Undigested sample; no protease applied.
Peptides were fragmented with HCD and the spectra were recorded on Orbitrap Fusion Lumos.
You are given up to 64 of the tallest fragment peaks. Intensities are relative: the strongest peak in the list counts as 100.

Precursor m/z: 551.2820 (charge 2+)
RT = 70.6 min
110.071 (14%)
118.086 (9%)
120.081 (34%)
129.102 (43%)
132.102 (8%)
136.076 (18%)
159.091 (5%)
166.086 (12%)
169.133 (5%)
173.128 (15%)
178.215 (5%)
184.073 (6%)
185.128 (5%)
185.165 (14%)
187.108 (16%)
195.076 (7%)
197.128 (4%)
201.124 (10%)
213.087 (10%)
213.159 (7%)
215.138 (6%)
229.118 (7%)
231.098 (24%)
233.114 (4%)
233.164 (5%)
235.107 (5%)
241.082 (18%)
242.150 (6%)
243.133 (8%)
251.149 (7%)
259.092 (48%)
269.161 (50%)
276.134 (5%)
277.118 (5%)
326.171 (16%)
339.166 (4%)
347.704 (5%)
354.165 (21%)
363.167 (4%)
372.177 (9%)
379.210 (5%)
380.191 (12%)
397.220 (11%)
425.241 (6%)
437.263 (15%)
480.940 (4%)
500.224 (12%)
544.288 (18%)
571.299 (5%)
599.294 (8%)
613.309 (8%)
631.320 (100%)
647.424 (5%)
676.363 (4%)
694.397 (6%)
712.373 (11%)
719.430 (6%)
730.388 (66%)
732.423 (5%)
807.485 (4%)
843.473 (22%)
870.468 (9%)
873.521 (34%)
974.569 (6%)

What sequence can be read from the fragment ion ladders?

For the precursor at m/z 551.2820 in charge state 2+, the neutral mass is 1100.549 Da.

We read the y series from the C-terminus, starting from water plus a proton (19.018):
y1 132.102: +113.084 = L/I
y2 269.161: +137.059 = H
y3 397.220: +128.059 = Q
y4 544.288: +147.068 = F
y5 631.320: +87.032 = S
y6 730.388: +99.068 = V
y7 843.473: +113.085 = L/I
Mass difference, last y ion to MH+: 258.08 = a mass that would fit E + E

From the N-terminus, the b series, with one proton (1.007) as its origin:
b2 259.092: +258.085 = a mass that would fit E + E
b3 372.177: +113.085 = L/I

That gives <gap 258.085>LVSFQHL; these steps do not settle the rest. L is written for L/I.

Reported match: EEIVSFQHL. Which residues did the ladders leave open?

EE weighs 258.085, for the gap of 258.085.
Peptide mass: 1100.550 Da (calculated).

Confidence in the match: 0.99
Marked peaks: y_5 at 631.320; y_6 at 730.388; y_2 at 269.161; b_2 at 259.092; imm(F) at 120.081; a_2 at 231.098; y_7 at 843.473; b_3-18 at 354.165; b_2-18 at 241.082; y_4 at 544.288; VS internal at 187.108; imm(H) at 110.071; IV-28 internal at 185.165; SFQH internal at 500.224; y_3-17 at 380.191; y_6-18 at 712.373; y_3 at 397.220; b_3 at 372.177; y_1 at 132.102; y_5-18 at 613.309; EI internal at 243.133; IV internal at 213.159; y_2-18 at 251.149; EI-28 internal at 215.138; SF internal at 235.107; FQ internal at 276.134; y_3-18 at 379.210; SFQ internal at 363.167